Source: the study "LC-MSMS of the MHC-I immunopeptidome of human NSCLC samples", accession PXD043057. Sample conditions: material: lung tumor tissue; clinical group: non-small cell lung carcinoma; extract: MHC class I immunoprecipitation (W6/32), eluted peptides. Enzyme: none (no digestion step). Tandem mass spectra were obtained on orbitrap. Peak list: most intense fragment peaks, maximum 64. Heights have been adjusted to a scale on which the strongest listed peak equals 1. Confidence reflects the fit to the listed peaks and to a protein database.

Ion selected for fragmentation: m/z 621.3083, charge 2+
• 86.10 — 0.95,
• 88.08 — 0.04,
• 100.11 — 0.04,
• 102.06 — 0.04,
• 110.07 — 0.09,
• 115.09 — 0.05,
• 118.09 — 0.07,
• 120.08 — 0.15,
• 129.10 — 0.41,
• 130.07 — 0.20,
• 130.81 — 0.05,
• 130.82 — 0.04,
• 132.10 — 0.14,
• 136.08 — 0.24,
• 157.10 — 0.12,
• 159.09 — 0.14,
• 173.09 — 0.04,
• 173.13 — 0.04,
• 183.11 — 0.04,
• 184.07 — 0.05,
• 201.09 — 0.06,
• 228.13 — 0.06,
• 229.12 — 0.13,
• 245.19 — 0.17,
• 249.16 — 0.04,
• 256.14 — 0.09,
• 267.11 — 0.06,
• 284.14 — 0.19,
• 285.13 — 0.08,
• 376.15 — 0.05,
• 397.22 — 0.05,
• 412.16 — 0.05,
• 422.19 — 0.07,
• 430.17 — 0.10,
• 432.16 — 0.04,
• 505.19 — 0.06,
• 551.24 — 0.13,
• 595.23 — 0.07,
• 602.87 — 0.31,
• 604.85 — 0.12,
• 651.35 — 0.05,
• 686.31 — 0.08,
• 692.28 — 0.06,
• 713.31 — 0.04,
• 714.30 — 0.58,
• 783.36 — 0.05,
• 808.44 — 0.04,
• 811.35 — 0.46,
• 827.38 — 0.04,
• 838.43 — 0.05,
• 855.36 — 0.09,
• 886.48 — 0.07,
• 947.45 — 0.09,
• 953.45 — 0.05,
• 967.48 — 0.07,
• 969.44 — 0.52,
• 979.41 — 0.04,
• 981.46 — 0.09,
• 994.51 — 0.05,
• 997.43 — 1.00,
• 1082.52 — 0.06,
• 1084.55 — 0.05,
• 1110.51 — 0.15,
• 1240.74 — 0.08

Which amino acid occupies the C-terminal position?
L/I = leucine or isoleucine.

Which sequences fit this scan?
FHHEYPWIL
Estimated confidence: almost certain

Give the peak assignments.
imm. L/I = 86.10, imm. E = 102.06, imm. H = 110.07, imm. F = 120.08, y1 = 132.10, imm. Y = 136.08, imm. W = 159.09, y2 = 245.19, internal PW-CO = 256.14, internal HE = 267.11, internal PW = 284.14, b2 = 285.13, internal PWI = 397.22, internal HEY-H2O = 412.16, b3 = 422.19, internal HEY = 430.17, b4 = 551.24, a5 = 686.31, b5 = 714.30, a6 = 783.36, b6 = 811.35, a7 = 969.44, b7-H2O = 979.41, b7 = 997.43, a8 = 1082.52, b8 = 1110.51

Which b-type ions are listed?
b2, b3, b4, b5, b6, b7 and b8.

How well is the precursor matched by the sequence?
Using the theoretical m/z of 621.3087, one obtains an error of -0.7 ppm.

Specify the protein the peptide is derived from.
Coatomer subunit alpha (COPA, P53621), residues 101 to 109.